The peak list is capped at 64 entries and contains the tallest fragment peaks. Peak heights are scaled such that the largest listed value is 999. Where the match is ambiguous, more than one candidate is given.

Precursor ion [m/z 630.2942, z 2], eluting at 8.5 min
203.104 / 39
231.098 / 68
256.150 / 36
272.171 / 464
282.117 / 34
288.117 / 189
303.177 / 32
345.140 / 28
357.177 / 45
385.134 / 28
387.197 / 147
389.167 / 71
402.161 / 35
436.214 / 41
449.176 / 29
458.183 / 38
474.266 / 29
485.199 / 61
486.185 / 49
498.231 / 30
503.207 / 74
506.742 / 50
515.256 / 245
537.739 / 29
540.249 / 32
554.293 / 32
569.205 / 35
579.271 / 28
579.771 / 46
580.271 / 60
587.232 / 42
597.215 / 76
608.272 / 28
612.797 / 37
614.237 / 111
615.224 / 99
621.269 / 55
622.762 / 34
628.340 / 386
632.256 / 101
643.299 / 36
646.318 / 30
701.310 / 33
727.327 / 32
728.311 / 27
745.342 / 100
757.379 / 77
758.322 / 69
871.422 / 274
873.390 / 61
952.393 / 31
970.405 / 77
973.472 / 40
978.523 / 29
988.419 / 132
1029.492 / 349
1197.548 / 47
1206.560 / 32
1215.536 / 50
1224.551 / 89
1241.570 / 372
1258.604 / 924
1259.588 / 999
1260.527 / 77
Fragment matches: y(2) at 272.17; y(3) at 387.20; y(4) at 515.26; y(5) at 628.34; y(6) at 757.38; y(7) at 871.42; y(7)++ at 436.21; y(9) at 1029.49; y(10)++ at 579.77; b(2) at 231.10; b(3) at 288.12; b(4) at 389.17; b(5) at 503.21; b(6) at 632.26; b(7) at 745.34; b(8) at 873.39; b(9) at 988.42; y(4)-NH3 at 498.23; y(9)-NH3++ at 506.74; b(5)-H2O at 485.20; b(5)-NH3 at 486.19; b(6)-H2O at 614.24; b(6)-NH3 at 615.22; b(7)-H2O at 727.33; b(7)-NH3 at 728.31; b(9)-H2O at 970.41; a(2) at 203.10; p at 1259.59; TNE internal at 345.14; NEI internal at 357.18; EGTN internal at 402.16; y(10)++ 13C at 580.27
Candidates, best first:
#1 TEGTNEIQDPR (confidence 99%)
Precursor error: -4.1 ppm | Explained intensity: 65% | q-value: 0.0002 | Source protein: Uncharacterized oxidoreductase YghA (Amuc_0777, B2UQ76) | Protein positions: 3-13 | Species: Akkermansia muciniphila | Precursor neutral mass: 1258.574 Da | Specificity: one end was not made by the enzyme | Order not shown by the fragments: P10-R11

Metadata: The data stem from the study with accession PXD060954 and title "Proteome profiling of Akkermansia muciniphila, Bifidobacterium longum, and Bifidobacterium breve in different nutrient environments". Material from Akkermansia muciniphila ATCC BAA-835 was analysed. Conditions of this sample: strain: ATCC BAA-835; treatment: monoculture; medium: BHI base medium; material: cell pellet; time: 24 h. The digesting enzyme was trypsin. The instrument in this experiment was timsTOF Pro.